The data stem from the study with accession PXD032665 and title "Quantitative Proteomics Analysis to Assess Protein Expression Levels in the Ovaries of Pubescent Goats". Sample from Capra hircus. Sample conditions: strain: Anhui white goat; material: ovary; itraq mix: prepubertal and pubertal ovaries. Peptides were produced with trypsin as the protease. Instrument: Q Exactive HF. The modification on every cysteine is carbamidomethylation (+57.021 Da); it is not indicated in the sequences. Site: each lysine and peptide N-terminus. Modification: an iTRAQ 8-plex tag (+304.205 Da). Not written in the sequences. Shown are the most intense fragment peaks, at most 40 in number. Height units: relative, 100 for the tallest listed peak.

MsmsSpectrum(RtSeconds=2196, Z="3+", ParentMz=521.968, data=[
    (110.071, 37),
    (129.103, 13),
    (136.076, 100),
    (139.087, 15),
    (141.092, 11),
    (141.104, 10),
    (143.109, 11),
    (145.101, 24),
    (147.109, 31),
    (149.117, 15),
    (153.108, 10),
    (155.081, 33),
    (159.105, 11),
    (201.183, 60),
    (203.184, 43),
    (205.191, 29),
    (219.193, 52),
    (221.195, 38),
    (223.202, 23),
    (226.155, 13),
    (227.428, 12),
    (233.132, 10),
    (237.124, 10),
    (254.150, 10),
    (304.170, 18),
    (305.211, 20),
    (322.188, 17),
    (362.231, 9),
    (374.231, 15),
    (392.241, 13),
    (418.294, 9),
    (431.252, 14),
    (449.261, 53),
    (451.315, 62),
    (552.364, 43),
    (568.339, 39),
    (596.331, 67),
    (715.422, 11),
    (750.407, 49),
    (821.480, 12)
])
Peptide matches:
#1 SGFPGVYTK - high
Explained intensity: 48%; Bond coverage: 7 of 8; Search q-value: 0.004
Identified fragments: 136.076: imm(Y), 155.081: internal-PG, 254.150: internal-PGV, 305.211: intact tag, 392.241: b1+, 431.252: b2-H2O+, 449.261: b2+, 451.315: y1+, 552.364: y2+, 568.339: a3+, 596.331: b3+, 715.422: y3+, 750.407: b5+